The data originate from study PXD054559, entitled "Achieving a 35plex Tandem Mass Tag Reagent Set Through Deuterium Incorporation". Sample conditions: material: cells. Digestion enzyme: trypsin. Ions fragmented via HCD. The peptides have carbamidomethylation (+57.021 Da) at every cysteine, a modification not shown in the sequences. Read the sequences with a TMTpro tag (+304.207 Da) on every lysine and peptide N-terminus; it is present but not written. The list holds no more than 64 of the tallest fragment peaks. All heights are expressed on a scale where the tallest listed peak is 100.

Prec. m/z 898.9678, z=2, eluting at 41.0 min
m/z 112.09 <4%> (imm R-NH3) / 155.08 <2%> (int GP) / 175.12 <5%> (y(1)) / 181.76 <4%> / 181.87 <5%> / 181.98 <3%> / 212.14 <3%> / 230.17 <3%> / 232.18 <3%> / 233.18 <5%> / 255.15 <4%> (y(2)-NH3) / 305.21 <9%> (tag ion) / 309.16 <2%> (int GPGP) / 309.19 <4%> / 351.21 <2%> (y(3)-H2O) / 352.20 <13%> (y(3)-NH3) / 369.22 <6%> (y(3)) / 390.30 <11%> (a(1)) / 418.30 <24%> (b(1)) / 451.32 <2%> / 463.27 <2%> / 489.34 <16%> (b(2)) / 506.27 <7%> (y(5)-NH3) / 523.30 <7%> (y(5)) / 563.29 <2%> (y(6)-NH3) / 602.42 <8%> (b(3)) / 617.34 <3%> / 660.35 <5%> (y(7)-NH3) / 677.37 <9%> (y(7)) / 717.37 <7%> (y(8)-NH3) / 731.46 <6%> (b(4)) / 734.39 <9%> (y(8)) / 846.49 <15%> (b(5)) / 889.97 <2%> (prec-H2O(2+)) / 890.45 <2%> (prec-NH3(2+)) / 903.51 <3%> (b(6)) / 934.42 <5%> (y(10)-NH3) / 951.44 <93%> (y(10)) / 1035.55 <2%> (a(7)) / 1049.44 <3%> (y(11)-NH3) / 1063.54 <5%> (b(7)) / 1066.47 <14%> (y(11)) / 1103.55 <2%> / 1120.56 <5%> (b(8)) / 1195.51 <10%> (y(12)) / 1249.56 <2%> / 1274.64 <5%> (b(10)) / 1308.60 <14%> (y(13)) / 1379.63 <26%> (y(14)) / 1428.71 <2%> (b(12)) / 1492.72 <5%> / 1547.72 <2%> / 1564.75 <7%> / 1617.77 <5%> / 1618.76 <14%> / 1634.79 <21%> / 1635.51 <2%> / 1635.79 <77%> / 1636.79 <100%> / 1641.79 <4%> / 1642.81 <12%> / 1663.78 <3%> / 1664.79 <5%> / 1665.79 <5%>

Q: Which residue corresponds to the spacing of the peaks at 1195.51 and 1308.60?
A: Spacing 113.09 -> leucine or isoleucine (L/I), residue mass 113.08.

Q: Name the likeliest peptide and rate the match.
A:
1) LALEDGCGPGPGPPR (0.99)

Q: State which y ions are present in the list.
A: y1, y3, y5, y7, y8, y10, y11, y12, y13 and y14.

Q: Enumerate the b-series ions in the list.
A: b1, b2, b3, b4, b5, b6, b7, b8, b10 and b12.

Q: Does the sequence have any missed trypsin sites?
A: It has none.

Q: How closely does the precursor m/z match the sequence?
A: The computed m/z is 898.9679; the error is therefore -0.1 ppm.